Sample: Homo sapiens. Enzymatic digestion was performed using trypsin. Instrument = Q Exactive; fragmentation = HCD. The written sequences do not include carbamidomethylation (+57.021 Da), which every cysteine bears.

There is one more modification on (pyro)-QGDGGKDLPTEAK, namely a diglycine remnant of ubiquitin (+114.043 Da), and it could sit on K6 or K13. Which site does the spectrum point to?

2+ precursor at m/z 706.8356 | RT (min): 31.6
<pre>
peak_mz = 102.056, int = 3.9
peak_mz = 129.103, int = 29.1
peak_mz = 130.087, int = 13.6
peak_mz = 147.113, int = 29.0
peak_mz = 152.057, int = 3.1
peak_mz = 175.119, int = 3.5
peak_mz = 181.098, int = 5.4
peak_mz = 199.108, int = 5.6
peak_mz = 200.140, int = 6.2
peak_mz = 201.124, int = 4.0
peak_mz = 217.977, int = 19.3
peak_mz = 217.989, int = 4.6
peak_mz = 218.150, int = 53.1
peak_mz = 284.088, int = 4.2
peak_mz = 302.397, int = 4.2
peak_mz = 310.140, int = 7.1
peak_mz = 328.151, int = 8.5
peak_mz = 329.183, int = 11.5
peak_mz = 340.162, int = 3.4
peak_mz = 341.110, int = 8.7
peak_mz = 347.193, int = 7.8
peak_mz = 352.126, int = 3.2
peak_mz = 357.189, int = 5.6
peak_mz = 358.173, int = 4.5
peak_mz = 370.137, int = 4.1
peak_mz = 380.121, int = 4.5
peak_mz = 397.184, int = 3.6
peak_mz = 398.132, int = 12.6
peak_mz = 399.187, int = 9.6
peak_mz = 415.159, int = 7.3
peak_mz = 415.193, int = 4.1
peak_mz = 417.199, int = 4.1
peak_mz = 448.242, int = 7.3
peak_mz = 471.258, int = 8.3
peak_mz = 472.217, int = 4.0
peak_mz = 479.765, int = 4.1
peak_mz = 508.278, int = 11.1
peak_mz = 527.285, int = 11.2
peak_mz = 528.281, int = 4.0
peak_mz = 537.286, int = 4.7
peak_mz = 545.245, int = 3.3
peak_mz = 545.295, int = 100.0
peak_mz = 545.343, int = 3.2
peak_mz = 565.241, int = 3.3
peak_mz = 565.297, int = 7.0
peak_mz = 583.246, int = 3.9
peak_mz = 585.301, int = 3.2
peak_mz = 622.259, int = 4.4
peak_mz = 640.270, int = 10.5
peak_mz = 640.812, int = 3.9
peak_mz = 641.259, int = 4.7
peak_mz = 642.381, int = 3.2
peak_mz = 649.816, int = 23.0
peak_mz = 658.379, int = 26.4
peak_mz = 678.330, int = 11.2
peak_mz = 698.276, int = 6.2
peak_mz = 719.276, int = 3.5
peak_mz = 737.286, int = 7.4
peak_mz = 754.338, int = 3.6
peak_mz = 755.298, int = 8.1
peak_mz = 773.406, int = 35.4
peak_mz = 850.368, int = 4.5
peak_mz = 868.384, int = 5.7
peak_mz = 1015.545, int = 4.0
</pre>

Take y2 at 218.150, y5 at 545.295 and y7 at 773.406: this evidence fits K6 and not K13. The site is K6: (pyro)-QGDGGK(gg)DLPTEAK.

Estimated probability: 99%
Labelled peaks: 102.056: immonium E; 129.103: y1-H2O; 130.087: y1-NH3; 147.113: y1; 181.098: internal PT-H2O; 199.108: internal PT; 200.140: y2-H2O; 201.124: y2-NH3; 218.150: y2; 284.088: b3; 310.140: internal PTE-H2O; 328.151: internal PTE; 329.183: y3-H2O; 341.110: b4; 347.193: y3; 357.189: internal GGK(gg); 358.173: internal K(gg)D; 370.137: a5; 380.121: b5-H2O; 398.132: b5; 399.187: internal PTEA; 415.193: internal GK(gg)D; 448.242: y4; 471.258: internal K(gg)DL; 472.217: internal DGGK(gg); 508.278: y8++; 527.285: y5-H2O; 528.281: internal GK(gg)DL; 545.295: y5; 565.297: y10++; 622.259: b6-H2O; 640.270: b6; 658.379: y6; 737.286: b7-H2O; 755.298: b7; 773.406: y7; 850.368: b8-H2O; 868.384: b8; 1015.545: y8